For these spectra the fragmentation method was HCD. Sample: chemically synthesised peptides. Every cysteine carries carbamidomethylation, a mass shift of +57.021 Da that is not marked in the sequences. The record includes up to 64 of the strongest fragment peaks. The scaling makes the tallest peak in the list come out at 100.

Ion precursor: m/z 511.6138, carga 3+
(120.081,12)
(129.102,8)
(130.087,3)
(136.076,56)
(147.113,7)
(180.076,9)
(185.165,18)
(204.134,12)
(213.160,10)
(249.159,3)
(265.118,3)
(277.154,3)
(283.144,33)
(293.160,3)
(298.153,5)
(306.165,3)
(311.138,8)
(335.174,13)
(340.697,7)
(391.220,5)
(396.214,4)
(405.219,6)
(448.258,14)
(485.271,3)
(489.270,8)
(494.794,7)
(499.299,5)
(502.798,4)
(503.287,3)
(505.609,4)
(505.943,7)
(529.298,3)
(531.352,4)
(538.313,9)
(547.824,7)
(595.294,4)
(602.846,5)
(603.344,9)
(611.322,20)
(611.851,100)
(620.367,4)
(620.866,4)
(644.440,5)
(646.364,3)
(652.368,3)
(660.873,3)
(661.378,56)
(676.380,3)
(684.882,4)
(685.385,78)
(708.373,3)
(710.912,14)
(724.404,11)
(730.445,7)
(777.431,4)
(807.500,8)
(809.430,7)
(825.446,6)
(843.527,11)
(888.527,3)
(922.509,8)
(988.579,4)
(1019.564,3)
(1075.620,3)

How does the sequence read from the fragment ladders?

Precursor m/z 511.6138 at 3+ works out to 1531.820 Da neutral mass.

In the y series, reading runs from the C-terminus and begins at water plus a proton (19.018):
y1 147.113: +128.095 = K
y2 204.134: +57.021 = G
y3 335.174: +131.040 = M
y4 448.258: +113.084 = L/I
y5 611.322: +163.064 = Y
y6 724.404: +113.082 = L/I
y7 825.446: +101.042 = T
Gap from the last y ion to MH+: 707.38 = a gap, left open

Starting from a proton (1.007), the b series reads from the N-terminus:
b2 311.138: +310.131 = a gap (could be F + Y, in either order)
b4 595.294: +284.156 = a gap (could be Q + R, in either order)
b5 708.373: +113.079 = L/I
b6 809.430: +101.057 = T
b7 922.509: +113.079 = L/I

Putting the steps together: [310.131 Da][284.156 Da]LTLYLMGK. This is not a full sequence. Read L as L or I.

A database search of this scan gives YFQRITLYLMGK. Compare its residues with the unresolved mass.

YF weighs 310.132, for the gap of 310.131.
QR weighs 284.160, for the gap of 284.156.
Peptide mass: 1531.822 Da (calculated).

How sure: 99%
Matched peaks:
120.081: immonium F
129.102: y1-H2O
130.087: y1-NH3
136.076: immonium Y
147.113: y1
204.134: y2
249.159: int. LY-CO
277.154: int. LY
283.144: a2
298.153: b4++
306.165: y5++
311.138: b2
335.174: y3
396.214: b6-H2O++
405.219: b6++
448.258: y4
499.299: int. QRIT
505.609: prec-H2O+++
505.943: prec-NH3+++
547.824: y9++
595.294: b4
602.846: y10-H2O++
603.344: y10-NH3++
611.322: y5
611.851: y10++
676.380: y11-H2O++
685.385: y11++
708.373: b5
724.404: y6
809.430: b6
825.446: y7
922.509: b7